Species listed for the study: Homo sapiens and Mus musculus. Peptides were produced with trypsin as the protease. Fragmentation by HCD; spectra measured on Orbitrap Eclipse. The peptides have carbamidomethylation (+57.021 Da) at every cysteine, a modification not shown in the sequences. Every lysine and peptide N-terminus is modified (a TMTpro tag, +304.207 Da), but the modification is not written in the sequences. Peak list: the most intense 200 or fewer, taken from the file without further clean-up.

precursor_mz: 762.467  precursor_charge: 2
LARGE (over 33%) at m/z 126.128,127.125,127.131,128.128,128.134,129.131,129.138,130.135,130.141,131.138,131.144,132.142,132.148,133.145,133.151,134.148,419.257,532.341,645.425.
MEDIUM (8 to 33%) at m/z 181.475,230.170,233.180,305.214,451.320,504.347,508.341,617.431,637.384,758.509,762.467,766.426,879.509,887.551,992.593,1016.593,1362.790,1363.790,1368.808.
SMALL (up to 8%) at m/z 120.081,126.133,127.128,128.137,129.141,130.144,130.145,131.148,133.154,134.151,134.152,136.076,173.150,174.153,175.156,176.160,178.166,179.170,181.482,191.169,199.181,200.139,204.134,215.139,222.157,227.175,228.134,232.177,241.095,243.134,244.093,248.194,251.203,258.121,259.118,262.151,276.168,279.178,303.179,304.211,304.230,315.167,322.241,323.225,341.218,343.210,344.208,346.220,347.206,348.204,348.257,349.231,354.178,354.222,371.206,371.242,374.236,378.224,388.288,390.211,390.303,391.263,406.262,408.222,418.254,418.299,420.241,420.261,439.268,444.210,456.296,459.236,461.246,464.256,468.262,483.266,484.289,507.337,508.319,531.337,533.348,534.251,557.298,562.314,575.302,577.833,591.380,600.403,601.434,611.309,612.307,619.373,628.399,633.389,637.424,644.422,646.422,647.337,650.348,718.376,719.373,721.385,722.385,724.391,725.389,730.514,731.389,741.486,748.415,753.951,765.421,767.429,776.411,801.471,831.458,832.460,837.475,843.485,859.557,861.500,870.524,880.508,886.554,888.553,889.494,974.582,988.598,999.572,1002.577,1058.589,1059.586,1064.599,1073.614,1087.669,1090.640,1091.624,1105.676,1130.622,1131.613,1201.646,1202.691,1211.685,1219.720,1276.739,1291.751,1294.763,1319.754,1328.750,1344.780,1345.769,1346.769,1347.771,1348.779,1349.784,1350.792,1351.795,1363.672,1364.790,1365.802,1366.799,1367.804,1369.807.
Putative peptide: NIILEEGK
Confidence in the match: 0.99
Runners-up: none found
Calculated monoisotopic mass: 1522.9216 Da | Explained intensity: 84% | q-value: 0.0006
Fragment annotation: {"126.128": "tag reporter", "126.133": "tag reporter", "127.125": "tag reporter", "127.128": "tag reporter", "127.131": "tag reporter", "128.128": "tag reporter", "128.134": "tag reporter", "128.137": "tag reporter", "129.131": "tag reporter", "129.138": "tag reporter", "129.141": "tag reporter", "130.135": "tag reporter", "130.141": "tag reporter", "130.144": "tag reporter", "130.145": "tag reporter", "131.138": "tag reporter", "131.144": "tag reporter", "131.148": "tag reporter", "132.142": "tag reporter", "132.148": "tag reporter", "133.145": "tag reporter", "133.151": "tag reporter", "133.154": "tag reporter", "134.148": "tag reporter", "134.151": "tag reporter", "134.152": "tag reporter", "199.181": "int(II-CO)", "215.139": "int(LE-CO)", "227.175": "int(II)", "243.134": "int(LE)", "305.214": "intact tag", "391.263": "a1+", "419.257": "b1+", "420.261": "b1+ M+1", "451.320": "y1+", "504.347": "a2+", "508.341": "y2+", "532.341": "b2+", "533.348": "b2+ M+1", "617.431": "a3+", "619.373": "y3-H2O+", "628.399": "b3-NH3+", "637.384": "y3+", "645.425": "b3+", "730.514": "a4+", "741.486": "b4-NH3+", "748.415": "y4-H2O+", "753.951": "prec-NH3++", "758.509": "b4+", "762.467": "prec++", "766.426": "y4+", "767.429": "y4+ M+1", "859.557": "a5+", "861.500": "y5-H2O+", "870.524": "b5-NH3+", "879.509": "y5+", "880.508": "y5+ M+1", "887.551": "b5+", "888.553": "b5+ M+1", "974.582": "y6-H2O+", "988.598": "a6+", "992.593": "y6+", "999.572": "b6-NH3+", "1016.593": "b6+", "1073.614": "b7+", "1087.669": "y7-H2O+", "1105.676": "y7+"}